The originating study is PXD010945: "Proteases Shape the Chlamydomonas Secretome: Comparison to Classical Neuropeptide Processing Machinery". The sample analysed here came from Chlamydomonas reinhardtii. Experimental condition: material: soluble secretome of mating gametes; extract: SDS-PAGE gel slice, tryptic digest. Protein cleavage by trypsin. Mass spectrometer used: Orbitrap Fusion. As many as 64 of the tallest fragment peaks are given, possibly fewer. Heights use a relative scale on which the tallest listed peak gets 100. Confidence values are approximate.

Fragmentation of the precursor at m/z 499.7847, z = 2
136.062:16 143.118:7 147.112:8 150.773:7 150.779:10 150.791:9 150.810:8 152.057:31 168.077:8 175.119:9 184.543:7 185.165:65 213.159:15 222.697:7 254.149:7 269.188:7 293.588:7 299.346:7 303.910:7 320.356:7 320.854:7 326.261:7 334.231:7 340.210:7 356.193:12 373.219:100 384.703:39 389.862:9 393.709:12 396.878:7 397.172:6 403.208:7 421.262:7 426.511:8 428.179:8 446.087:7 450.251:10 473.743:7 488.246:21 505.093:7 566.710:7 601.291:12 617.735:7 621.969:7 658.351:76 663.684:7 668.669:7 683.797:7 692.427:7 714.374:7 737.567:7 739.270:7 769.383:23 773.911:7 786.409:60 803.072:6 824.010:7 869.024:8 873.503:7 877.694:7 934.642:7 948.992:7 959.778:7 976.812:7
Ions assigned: 175.12 y1; 185.17 a2; 213.16 b2; 356.19 y3-NH3; 373.22 y3; 384.70 y7-H2O^2; 393.71 y7^2; 450.25 y8^2; 488.25 y4; 658.35 y6; 769.38 y7-NH3; 786.41 y7
Likeliest peptide: VLQGIDPTR [very strong]
Chemical formula: C43H75N13O14; Mass error: -0.8 ppm; Share of listed intensity explained: 52%; Cleavages seen: 6 of 8; Protein's organism: Chlamydomonas reinhardtii; Neutral mass: 997.555 Da